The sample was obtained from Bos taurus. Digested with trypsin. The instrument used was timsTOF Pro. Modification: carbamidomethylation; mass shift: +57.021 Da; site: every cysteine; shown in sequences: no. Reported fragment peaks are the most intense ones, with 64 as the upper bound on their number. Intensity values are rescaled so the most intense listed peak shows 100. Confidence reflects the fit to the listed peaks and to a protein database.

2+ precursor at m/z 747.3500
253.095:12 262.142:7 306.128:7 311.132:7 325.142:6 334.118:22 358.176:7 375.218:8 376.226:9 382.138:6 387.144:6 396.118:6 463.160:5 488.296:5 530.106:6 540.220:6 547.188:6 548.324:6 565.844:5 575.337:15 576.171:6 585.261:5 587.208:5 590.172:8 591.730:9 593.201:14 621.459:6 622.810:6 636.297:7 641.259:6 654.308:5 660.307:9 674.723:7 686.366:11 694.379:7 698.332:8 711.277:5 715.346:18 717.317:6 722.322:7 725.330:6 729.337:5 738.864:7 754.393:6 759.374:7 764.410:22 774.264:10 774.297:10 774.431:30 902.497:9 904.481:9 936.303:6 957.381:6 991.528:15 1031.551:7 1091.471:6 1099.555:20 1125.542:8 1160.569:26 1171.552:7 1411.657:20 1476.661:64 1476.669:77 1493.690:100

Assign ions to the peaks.
* 262.142 = y(2)
* 375.218 = y(3)
* 488.296 = y(4)
* 575.337 = y(5)
* 774.431 = y(7)
* 902.497 = y(8)
* 1031.551 = y(9)
* 1160.569 = y(10)
* 654.308 = y(11)^2
* 334.118 = b(2)
* 463.160 = b(3)
* 686.366 = y(6)-NH3
* 774.264 = b(6)-NH3
* 306.128 = a(2)
* 715.346 = precursor-CH4SO^2
* 1493.690 = precursor

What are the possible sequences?
#1 WM[+15.9949]EEQAQSLIDK (99%)

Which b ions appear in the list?
b2 and b3.

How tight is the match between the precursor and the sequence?
-0.9 ppm, based on a calculated m/z of 747.3507.

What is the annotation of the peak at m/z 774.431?
Assignment for m/z 774.431: y(7), i.e. the last 7 residues (AQSLIDK), charge 1+.